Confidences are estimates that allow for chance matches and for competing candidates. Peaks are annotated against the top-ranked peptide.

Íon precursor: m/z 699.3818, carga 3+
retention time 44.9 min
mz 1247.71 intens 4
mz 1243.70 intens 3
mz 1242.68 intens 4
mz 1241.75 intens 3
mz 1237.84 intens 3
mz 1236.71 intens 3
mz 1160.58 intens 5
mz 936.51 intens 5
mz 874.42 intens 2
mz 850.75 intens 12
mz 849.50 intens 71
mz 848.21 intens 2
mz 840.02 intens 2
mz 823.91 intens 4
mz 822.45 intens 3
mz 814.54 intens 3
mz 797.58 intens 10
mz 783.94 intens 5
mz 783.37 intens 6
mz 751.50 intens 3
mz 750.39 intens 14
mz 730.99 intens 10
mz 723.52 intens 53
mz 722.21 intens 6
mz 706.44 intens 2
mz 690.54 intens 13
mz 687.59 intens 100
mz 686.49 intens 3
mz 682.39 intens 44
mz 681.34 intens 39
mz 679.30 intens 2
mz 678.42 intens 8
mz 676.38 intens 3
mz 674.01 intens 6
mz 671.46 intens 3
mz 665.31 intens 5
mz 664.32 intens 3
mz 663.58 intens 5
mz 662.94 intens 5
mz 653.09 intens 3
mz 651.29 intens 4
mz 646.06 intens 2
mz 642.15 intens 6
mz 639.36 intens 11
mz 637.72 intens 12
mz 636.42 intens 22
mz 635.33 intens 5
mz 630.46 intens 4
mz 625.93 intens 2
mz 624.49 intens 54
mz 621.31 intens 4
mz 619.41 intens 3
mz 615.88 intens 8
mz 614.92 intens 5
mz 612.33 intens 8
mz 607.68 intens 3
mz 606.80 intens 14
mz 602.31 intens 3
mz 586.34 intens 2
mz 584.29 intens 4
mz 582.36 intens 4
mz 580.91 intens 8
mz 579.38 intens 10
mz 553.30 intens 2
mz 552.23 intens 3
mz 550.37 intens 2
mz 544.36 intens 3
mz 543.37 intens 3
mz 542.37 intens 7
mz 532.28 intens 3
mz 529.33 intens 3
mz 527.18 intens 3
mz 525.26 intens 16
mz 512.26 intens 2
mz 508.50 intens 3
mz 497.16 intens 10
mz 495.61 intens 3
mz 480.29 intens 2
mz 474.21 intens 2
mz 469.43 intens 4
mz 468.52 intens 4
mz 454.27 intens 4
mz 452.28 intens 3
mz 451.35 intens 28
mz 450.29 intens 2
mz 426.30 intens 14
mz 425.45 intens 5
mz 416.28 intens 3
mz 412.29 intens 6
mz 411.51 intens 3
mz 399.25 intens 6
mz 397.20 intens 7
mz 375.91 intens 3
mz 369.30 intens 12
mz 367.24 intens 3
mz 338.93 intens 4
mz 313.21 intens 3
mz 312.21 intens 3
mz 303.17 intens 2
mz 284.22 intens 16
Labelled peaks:
b10++	687.59
b5	849.50
y9++	624.49
y4 or y11++	723.52
y1	451.35
y3	636.42
b4	750.39
b9++	637.72
b11++	730.99
y2	579.38
b8++	580.91
y6	936.51
b8	1160.58
y9	1247.71
b3	651.29
y3-NH3	619.41
y5	822.45
y1 13C	452.28
b4 13C	751.50
y4-NH3	706.44
Possible identities:
* (+304.21)-GC(+57.02)EVVPDVNVSGQK(+304.21) - near certain
Modified residues: a TMTpro tag on the N-terminus, carbamidomethylation on C2 and a TMTpro tag on K14 | Formula: C77[13C]14H152N20[15N]4O29S | Precursor mass error: +0.3 ppm | Cleavages seen: 9 of 13 | From protein: Fermitin family homolog 3 (Fermt3, Q8K1B8) | Organism: Mus musculus | Measured neutral mass: 2095.124 Da | Stretches of unproven order: G1-E3, P6-V8

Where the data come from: This one is from Mus musculus. Conditions of this sample: material: dermis. Digestion enzyme: trypsin. Note that the data were acquired on Orbitrap Fusion Lumos with CID fragmentation. Fragment tolerance: 0.5 m/z.